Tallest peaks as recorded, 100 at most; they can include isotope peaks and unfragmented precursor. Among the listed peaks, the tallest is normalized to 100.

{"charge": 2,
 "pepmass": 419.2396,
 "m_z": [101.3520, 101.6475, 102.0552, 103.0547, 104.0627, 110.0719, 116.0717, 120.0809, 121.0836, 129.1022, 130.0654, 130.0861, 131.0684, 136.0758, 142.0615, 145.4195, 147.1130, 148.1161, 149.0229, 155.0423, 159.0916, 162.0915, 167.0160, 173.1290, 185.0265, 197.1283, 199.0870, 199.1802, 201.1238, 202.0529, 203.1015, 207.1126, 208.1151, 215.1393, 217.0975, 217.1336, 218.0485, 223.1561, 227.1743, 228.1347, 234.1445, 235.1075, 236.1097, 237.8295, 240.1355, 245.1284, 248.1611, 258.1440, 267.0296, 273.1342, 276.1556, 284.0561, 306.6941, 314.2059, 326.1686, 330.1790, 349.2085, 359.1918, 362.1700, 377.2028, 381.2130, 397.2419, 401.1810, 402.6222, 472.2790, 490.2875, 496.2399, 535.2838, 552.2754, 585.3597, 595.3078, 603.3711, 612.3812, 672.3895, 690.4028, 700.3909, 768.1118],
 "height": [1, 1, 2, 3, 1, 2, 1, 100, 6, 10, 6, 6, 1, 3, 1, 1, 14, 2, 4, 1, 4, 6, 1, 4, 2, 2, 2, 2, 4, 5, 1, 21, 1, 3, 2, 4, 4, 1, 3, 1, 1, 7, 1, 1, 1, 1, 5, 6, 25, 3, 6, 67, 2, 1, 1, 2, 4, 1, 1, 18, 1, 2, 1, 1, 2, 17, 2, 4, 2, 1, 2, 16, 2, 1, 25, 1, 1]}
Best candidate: FSILTEK
Certainty: 99%
Also possible: none in contention
Formula: C39H64N8O12
Monoisotopic mass: 836.4644 Da
Precursor error: +0.3 ppm
Intensity explained: 61%
Backbone bonds with an ion: 6 of 6
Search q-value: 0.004
Species: Danio rerio
Neutral mass: 836.465 Da
Assignments: 102.0552 is imm E, 120.0809 is imm F, 121.0836 is imm F M+1, 129.1022 is y1-H2O+, 130.0861 is y1-NH3+, 147.1130 is y1+, 148.1161 is y1+ M+1, 173.1290 is internal-SI-CO, 197.1283 is internal-LT-H2O, 199.1802 is internal-IL-CO, 201.1238 is internal-SI, 207.1126 is a2+, 208.1151 is a2+ M+1, 215.1393 is internal-LT, 217.0975 is b2-H2O+, 227.1743 is internal-IL, 235.1075 is b2+, 236.1097 is b2+ M+1, 258.1440 is y2-H2O+, 276.1556 is y2+, 314.2059 is internal-SIL, 330.1790 is b3-H2O+, 359.1918 is y3-H2O+, 377.2028 is y3+, 472.2790 is y4-H2O+, 490.2875 is y4+, 585.3597 is y5-H2O+, 603.3711 is y5+, 672.3895 is y6-H2O+, 690.4028 is y6+

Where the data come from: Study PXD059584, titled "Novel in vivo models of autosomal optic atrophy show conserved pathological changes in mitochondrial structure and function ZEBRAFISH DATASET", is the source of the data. Sample from Danio rerio. Recorded for this sample: material: larval heads. Proteolytic enzyme: trypsin. Measurements were performed with Q Exactive as the instrument. These are deconvoluted peaks, so an ion of higher charge, the precursor included, can appear at its 1+ m/z.